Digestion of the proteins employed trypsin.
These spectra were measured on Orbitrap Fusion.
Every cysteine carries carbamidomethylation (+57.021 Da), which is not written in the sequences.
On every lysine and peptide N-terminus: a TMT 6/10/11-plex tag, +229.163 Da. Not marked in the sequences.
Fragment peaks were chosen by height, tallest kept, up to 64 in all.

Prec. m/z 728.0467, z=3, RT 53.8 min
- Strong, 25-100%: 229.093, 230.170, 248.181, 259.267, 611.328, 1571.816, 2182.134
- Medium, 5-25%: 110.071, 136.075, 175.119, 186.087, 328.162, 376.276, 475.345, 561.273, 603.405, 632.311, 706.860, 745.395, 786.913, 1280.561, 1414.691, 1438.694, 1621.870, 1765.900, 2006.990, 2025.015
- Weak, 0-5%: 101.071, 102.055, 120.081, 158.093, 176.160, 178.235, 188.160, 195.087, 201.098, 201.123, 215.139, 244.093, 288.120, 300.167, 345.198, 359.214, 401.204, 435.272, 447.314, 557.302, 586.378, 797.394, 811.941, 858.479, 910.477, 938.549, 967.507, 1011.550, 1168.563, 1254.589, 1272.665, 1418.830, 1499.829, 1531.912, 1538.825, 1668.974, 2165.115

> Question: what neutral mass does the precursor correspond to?
2181.118 Da, where the mass equals 3 times (m/z − 1.00728).

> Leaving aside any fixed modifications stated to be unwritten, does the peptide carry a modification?
Yes (deamidation on N12).

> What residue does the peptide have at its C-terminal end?
Residue: arginine (R).

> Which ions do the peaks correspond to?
{"y1": 175.119, "y5": 611.328, "y7": 797.394, "y8": 910.477, "y10": 1168.563, "y14": 1621.870, "b1": 359.214, "b3": 561.273, "b4": 632.311, "b5": 745.395, "b6": 858.479, "b9": 1272.665, "b12": 1571.816, "b14": 1765.900, "y1-NH3": 158.093, "precursor": 2182.134, "imm E": 102.055, "imm H": 110.071, "intact tag": 230.170}

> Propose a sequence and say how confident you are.
ESDAILREEIAN(deam)HGLER
Certainty: secure, 99%

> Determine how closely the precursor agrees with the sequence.
The calculated value is m/z 728.0482, and the resulting error is -2.1 ppm.

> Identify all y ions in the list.
y1, y5, y7, y8, y10 and y14.

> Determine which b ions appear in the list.
b1, b3, b4, b5, b6, b9, b12 and b14.